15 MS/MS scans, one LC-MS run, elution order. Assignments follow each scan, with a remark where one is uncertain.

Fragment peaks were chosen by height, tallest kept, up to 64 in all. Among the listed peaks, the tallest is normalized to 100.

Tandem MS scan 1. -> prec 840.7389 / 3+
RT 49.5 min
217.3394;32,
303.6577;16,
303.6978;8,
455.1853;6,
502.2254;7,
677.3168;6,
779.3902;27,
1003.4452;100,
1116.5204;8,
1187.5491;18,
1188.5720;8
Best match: YSSAKEIPDGGQVAIPNDATNESR selected as M+1, low, 60%
Peak identities:
y9	1003.45
b7	779.39
y11	1187.55
y10	1116.52
y9++	502.23
y6	677.32
internal PDGGQ	455.19

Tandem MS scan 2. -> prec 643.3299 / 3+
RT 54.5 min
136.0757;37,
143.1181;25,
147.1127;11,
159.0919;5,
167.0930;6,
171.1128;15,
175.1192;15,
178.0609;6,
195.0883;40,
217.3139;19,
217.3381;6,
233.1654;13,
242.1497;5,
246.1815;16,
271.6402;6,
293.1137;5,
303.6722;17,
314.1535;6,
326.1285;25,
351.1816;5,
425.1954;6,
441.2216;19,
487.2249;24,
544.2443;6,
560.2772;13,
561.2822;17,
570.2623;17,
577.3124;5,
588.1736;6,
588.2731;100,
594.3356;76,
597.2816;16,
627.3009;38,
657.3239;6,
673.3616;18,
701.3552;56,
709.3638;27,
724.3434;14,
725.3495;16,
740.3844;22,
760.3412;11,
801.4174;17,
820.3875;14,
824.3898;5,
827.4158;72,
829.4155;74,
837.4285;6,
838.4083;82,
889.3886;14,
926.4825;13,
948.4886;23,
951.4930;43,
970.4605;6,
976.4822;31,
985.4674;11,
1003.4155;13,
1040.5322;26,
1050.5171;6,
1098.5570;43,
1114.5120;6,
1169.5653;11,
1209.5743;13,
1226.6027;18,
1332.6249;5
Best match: RDTNTLQFIEDYRQK selected as M+1, very high, 99%
Peak identities:
b5	588.27
y6	838.41
y4	594.34
b7	829.42
b6	701.36
y7	951.49
y8	1098.56
imm Y	136.08
b8	976.48
y5	709.36
b4	487.22
a8	948.49
y9	1226.60
a6	673.36
a7	801.42
b5-H2O	570.26
a5 13C	561.28
y6-H2O	820.39
a5	560.28
y1	147.11
y4-NH3	577.31
internal LQ	242.15
b6++	351.18

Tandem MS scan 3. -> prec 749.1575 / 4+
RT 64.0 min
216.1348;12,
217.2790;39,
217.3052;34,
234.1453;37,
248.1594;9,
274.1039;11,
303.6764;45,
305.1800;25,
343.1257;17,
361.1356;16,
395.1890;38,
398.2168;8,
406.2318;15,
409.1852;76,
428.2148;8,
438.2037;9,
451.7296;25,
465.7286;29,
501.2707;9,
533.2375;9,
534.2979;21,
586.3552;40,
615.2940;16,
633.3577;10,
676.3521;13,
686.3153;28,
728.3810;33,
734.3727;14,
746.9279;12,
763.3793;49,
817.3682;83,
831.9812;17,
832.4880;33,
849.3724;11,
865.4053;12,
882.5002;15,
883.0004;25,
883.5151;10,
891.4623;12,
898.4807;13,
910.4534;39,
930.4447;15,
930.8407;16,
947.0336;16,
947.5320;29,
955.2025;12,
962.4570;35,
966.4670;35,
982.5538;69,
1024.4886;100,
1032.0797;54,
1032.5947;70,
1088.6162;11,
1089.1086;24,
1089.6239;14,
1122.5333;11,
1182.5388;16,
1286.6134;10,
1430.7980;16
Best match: MASKDFHIVAETGIHARPATLLVQTASK selected as M+1, very high, 99%
Peak identities:
b7	817.37
b7++	409.19
y19++	982.55
y20++	1032.08
y2	234.15
y16++ 13C	832.49
b8++	465.73
y18++ 13C	947.53
y17++ 13C	883.00
y3	305.18
y21++ 13C	1089.11
y5	534.30
y16++	831.98
b11++	615.29
y26+++	930.84
y18++	947.03
y17++	882.50
y4	406.23
b8	930.44
y2-H2O	216.13
y14++	746.93
y21++	1088.62
y6	633.36
b5	533.24
internal FHI	398.22

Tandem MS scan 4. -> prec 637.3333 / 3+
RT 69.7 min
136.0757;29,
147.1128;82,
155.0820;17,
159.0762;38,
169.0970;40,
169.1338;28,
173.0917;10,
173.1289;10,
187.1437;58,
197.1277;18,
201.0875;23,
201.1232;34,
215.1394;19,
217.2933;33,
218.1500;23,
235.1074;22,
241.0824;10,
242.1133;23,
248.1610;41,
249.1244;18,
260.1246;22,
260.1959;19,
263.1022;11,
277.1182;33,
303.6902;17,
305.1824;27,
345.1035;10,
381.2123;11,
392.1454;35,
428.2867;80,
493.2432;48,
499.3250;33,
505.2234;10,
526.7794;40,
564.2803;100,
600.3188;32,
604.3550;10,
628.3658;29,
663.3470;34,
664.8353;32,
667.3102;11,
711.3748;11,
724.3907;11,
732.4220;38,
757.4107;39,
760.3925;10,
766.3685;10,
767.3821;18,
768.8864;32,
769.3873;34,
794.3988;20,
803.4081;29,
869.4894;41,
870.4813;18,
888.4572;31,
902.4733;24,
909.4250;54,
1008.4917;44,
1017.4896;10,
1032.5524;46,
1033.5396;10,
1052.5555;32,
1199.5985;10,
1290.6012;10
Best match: SATLDFEIYHGSQVITK selected as M+1, very high, 99%
Peak identities:
y1	147.11
y9	1032.55
y2	248.16
y8	869.49
y7	732.42
b2	159.08
internal DFE	392.15
y13++ 13C	769.39
y13++	768.89
imm Y	136.08
y16-H2O++	902.47
b3-H2O	242.11
b3	260.12
y12++	711.37

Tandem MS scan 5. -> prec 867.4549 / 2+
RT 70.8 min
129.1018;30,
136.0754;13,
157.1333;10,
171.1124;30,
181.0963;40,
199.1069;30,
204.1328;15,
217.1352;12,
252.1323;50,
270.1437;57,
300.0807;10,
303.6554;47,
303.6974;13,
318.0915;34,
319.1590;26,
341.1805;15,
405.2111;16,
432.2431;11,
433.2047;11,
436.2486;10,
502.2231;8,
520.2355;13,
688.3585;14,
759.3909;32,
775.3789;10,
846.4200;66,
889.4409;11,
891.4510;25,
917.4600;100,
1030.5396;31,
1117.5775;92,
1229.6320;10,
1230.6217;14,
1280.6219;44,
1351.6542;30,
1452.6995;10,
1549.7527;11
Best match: ALPTAYSIASAQQLN[+0.9840]GK, very high, 99%
Peak identities:
y9	917.46
y11	1117.58
y8	846.42
internal PTA	270.14
internal PTA-H2O	252.13
internal PT-H2O	181.10
y7	759.39
y10	1030.54
y1-H2O	129.10
internal PT	199.11
internal PT-CO	171.11
y3	319.16
y2	204.13
y6	688.36
imm Y	136.08
internal PTAYS	520.24
y4	432.24
internal PTAY	433.20
a2	157.13
b5-H2O	436.25

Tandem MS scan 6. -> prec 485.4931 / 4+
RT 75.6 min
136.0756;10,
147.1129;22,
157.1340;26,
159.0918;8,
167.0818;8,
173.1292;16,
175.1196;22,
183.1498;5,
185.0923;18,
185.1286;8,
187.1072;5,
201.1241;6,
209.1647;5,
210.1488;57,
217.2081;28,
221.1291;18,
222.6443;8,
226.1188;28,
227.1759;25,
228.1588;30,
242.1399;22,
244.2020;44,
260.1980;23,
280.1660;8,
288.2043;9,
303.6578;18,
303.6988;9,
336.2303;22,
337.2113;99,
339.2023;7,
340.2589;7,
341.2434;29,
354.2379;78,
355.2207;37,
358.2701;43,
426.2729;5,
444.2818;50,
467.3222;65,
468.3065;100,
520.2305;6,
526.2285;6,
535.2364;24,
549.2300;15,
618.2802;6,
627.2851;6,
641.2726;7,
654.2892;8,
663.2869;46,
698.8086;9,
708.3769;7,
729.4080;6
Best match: ALTFVTDSSHIDAVPSIK with a calcium ion in place of two protons (+37.947 Da) (unlocalised), low, 40%
Peak identities:
y4	444.28
b12++	663.29
a2	157.13
y2	260.20
y1	147.11
b10++	549.23
b13++	698.81
b2	185.13
y4++	222.64
b12-H2O++	654.29
y7	729.41
y4-H2O	426.27

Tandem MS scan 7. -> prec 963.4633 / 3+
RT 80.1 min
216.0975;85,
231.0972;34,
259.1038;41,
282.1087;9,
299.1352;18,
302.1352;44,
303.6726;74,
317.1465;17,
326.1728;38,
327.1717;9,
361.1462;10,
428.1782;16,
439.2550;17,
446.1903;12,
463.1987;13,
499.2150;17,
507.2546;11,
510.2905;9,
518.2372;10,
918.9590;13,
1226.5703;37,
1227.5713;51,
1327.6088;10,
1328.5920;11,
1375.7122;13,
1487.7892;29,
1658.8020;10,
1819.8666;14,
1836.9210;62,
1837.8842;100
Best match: SQTEAYSNGIPVELATPHKSWQIGNC[+57.0215] selected as M+1, moderate, 80% / SQTEAYSN[+0.9840]GIPVELATPHKSWQIGNC[+57.0215], very low, 10%
The 1 Da shift has two readings: isotope or deamidation.
Peak identities, assuming the first:
b2	216.10
y16	1836.92
y10 13C	1227.57
internal TEA	302.14
internal SNG	259.10
internal PVE	326.17
y10	1226.57
b3-H2O	299.14
b5-H2O	499.22
internal IPVE	439.26
b3	317.15
b4-H2O	428.18
y16-NH3	1819.87
y16++	918.96
y4	463.20
b4	446.19
y11	1327.61
internal PVELA	510.29

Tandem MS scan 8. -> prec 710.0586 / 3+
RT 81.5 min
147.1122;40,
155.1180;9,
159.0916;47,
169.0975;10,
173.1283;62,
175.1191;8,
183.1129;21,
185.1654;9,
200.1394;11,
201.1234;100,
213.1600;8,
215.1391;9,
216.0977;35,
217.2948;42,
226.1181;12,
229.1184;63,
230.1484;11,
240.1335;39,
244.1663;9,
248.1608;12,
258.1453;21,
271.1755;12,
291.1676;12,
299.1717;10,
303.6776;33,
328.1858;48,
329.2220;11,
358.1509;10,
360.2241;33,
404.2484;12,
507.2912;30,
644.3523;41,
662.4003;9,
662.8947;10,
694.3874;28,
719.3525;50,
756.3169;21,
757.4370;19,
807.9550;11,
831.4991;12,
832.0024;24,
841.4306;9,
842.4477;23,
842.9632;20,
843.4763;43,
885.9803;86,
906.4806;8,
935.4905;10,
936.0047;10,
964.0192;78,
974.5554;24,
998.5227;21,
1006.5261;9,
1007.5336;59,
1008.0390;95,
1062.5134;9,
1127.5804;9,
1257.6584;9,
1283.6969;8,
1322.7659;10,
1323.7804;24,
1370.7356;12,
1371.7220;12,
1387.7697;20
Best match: LSGVSNEAIRETLIHFGGVK selected as M+1, very high, 99%
Peak identities:
b2	201.12
y19++ 13C	1008.04
y16++	885.98
y18++	964.02
a2	173.13
y19++	1007.53
y6	644.35
y1	147.11
b3-H2O	240.13
y4	360.22
y5	507.29
y15++	842.45
b2-H2O	183.11
y19-H2O++	998.52
b3	258.15
y7	757.44
b13	1370.74
a3	230.15
internal TL	215.14
b12	1257.66

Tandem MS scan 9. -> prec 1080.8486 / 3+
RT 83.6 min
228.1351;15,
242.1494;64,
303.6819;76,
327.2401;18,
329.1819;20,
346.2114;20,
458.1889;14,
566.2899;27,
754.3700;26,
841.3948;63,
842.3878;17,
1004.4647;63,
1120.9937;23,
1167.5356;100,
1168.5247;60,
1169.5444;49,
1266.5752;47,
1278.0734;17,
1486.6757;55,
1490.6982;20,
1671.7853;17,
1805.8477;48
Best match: TLLNQDSQVGFSYDGKGYVYYSTSGYQAK selected as M+1, high, 85%
Peak identities:
y10	1167.54
y9	1004.46
y8	841.39
y13	1486.68
y11	1266.58
y5	566.29
y7	754.37
y20++	1120.99
y3	346.21
y3-NH3	329.18
y15	1671.79
y23++	1278.07
internal LN	228.14

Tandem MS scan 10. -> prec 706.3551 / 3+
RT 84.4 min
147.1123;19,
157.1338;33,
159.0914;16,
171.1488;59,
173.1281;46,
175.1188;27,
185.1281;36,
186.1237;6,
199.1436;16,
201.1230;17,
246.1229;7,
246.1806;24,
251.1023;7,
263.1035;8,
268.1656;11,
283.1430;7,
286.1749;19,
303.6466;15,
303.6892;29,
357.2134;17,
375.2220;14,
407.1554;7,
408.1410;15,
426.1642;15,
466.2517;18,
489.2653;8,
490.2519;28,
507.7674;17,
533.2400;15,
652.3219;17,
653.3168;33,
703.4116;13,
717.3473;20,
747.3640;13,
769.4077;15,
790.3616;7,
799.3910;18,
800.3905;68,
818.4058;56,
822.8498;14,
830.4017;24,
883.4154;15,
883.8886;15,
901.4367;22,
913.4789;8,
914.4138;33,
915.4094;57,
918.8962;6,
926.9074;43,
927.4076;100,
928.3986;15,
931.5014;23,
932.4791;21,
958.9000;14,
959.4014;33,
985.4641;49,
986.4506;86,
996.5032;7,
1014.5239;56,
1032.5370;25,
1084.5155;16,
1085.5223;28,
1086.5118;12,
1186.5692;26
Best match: IATMKGDTITVADFYN[+0.9840]EVK, high, 95%
Peak identities:
y8	986.45
y6	800.39
y7	915.41
b8	818.41
b10-H2O	1014.52
internal TV-CO	173.13
b2	185.13
a2	157.13
y5	653.32
y9	1085.52
y4	490.25
y10	1186.57
b10	1032.54
y2	246.18
b9	931.50
b7	717.35
b3	286.17
y1	147.11
b9++	466.25
internal TV	201.12
y3-H2O	357.21
b10-H2O++	507.77
internal DFY	426.16
internal YN[+0.9840]E	408.14
y3	375.22
b3-H2O	268.17
b9-H2O	913.48
internal DF	263.10
internal KG	186.12

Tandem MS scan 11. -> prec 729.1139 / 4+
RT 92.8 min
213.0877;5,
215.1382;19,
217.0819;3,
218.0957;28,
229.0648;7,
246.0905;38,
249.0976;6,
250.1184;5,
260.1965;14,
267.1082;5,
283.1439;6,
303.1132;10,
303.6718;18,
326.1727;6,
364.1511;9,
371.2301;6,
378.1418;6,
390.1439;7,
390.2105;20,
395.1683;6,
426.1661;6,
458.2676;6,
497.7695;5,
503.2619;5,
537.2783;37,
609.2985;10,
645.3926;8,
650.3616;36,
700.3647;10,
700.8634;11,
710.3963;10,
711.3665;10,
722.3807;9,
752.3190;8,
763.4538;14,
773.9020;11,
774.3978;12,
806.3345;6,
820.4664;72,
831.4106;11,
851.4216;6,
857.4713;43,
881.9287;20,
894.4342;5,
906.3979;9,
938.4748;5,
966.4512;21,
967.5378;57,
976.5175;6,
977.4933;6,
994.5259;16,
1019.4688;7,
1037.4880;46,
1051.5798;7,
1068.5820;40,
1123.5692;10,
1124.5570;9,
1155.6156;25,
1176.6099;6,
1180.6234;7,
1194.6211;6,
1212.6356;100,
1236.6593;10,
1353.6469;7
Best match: TIQEHIEDAITDFYLEHPDQKELK selected as M+1, very high, 99%
Peak identities:
b9	1037.49
y7	857.47
b8	966.45
y14++	881.93
b2	215.14
y8	994.53
y2	260.20
y12++ 13C	774.40
y12++	773.90
y13++	831.41
y11++ 13C	700.86
y10	1236.66
y9	1123.57
internal PDQKEL	711.37
b5	609.30
y11++	700.36
b6	722.38
internal TDF	364.15
y5	645.39
b9-H2O	1019.47
internal DFY	426.17
y8-NH3	977.49
b7	851.42
internal QEH	395.17
y3-H2O	371.23
b3-NH3	326.17
y8-H2O	976.52
y8++	497.77
y15++	938.47

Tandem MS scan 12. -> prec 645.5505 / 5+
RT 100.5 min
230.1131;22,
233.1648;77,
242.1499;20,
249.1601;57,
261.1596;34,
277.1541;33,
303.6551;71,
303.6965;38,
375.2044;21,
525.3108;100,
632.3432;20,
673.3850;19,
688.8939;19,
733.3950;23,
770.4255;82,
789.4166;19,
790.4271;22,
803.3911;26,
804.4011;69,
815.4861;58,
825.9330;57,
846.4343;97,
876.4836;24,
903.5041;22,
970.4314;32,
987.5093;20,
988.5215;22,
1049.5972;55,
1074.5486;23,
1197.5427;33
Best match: FLGGIEDM[+15.9949]PRIPDIIYIVDPHKEQIAVK selected as M+1, low, 60%
Peak identities:
y9++	525.31
y13++	770.43
a2	233.16
y7	815.49
y9	1049.60
b2	261.16
internal PHKEQI	733.40
b4	375.20
y11++	632.34
y12++	688.89

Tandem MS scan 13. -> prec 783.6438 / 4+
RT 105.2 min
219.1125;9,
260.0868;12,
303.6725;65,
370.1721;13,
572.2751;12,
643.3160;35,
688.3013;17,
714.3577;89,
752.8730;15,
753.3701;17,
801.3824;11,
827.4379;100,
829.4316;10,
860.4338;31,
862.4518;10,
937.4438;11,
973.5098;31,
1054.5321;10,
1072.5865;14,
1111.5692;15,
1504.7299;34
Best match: SGDIKN[+0.9840]GDRVNFTVPTGNFGNILAAYYAR, moderate, 75% / SGDIKNGDRVN[+0.9840]FTVPTGNFGNILAAYYAR, very low, 15%
Peak identities, assuming the first:
y7	827.44
y6	714.36
y5	643.32
b14	1504.73
b14++ 13C	753.37
y10	1111.57
b14++	752.87
internal PTGN	370.17
y4	572.28
b3	260.09
b18++	937.44
b15++	801.38

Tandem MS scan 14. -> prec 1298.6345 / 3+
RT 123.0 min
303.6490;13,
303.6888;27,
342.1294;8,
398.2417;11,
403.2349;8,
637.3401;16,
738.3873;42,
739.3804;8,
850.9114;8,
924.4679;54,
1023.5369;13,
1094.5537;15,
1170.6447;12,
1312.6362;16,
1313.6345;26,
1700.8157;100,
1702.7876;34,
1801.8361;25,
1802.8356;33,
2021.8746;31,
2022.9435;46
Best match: LGINPYGLGTIAPDENFVGYTPQYSMAVWTGYKNR selected as M+1, low, 50% / LGINPYGLGTIAPDEN[+0.9840]FVGYTPQYSMAVWTGYKNR, very low, 35%
The 1 Da shift has two readings: isotope or deamidation.
Peak identities, assuming the first:
y14	1700.82
y7	924.47
y6	738.39
y15 13C	1802.84
y11 13C	1313.63
y15	1801.84
y5	637.34
y11	1312.64
y9	1094.55
y8	1023.54
b12	1170.64
b4	398.24
y14++	850.91
internal PDE	342.13

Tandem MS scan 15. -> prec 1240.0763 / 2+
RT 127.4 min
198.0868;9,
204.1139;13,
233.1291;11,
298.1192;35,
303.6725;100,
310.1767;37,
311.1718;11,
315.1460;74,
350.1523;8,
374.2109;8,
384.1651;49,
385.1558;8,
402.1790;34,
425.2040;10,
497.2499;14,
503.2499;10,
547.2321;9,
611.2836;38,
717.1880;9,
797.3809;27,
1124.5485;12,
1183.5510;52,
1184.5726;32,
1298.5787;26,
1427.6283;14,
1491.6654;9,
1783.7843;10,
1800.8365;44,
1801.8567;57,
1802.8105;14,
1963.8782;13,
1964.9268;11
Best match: WQSIYPYLEN[+0.9840]GTLDSVWDYK selected as M+1, high, 90%
Peak identities:
b2	315.15
y10	1183.55
b3-H2O	384.17
y15	1800.84
y4	611.28
y2	310.18
b2-NH3	298.12
b3	402.18
y6	797.38
y11	1298.58
y12	1427.63
b4-H2O	497.25
y16	1963.88
y3	425.20
y15-NH3	1783.78
internal PYLE	503.25
b3-NH3	385.16
internal IYP	374.21

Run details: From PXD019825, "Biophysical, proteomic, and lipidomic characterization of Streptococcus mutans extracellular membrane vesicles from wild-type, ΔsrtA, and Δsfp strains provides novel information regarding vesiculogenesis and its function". The sample under study is from Streptococcus mutans serotype C. Experimental condition: material: cytoplasmic membrane; medium: Terleckyj defined medium; genotype: wild type. The proteins had been digested by trypsin. The instrument in this experiment was Q Exactive HF.